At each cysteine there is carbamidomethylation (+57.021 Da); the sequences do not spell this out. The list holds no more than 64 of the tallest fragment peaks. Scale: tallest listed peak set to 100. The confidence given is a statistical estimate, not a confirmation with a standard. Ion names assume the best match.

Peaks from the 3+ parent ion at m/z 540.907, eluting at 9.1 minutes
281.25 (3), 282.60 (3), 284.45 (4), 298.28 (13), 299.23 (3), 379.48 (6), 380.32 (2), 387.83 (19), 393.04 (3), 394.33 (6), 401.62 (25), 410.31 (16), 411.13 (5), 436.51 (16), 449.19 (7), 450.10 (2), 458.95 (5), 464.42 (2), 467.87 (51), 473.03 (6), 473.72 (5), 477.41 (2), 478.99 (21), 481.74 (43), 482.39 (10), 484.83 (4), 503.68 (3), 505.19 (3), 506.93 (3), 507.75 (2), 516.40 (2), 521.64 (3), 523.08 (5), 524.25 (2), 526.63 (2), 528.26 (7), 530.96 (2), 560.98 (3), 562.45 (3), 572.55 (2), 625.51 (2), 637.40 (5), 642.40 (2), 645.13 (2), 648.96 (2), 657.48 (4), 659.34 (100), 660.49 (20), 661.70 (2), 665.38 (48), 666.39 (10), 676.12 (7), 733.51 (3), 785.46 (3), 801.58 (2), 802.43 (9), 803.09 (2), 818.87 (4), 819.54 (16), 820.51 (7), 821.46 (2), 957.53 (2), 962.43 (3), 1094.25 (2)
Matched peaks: y4 449.19, y5 562.45, y6 659.34, y7 819.54, y7^2 410.31, y8^2 478.99, b4 528.26, b5 665.38, b6 802.43, b7 962.43, b7^2 481.74, b6^2 or y7-NH3^2 401.62, y4 iso1 450.10, y6 iso1 660.49, b5 iso1 666.39, y7 iso1 820.51
Ranked matches:
* RNPCHHCPIGCGR (almost certain)
Modifications: only the fixed ones
Chemical formula: C63H101N27O18S3
Intensity explained: 58%
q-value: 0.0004

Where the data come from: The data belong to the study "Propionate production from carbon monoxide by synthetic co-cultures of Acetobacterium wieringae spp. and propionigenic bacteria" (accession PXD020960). Species in the dataset: Acetobacterium wieringae and Anaerotignum neopropionicum DSM 3847. Recorded for this sample: strain: Acetobacterium wieringae strain JM + Anaerotignum neopropionicum DSM 3847; material: cell pellet; treatment: carbon monoxide with 20 mM acetate; medium: basal medium with 1 mM formate, 0.1 g/L yeast extract, 20 mM acetate, CO/N2/CO2 (50:30:20) headspace; time: day 15; extract: SDS lysate, in-gel trypsin digest; fraction: gel slice 1. Proteolysis was carried out with trypsin. Acquired on LTQ Orbitrap with CID. Low-resolution MS/MS; allow 0.5 m/z on fragment masses.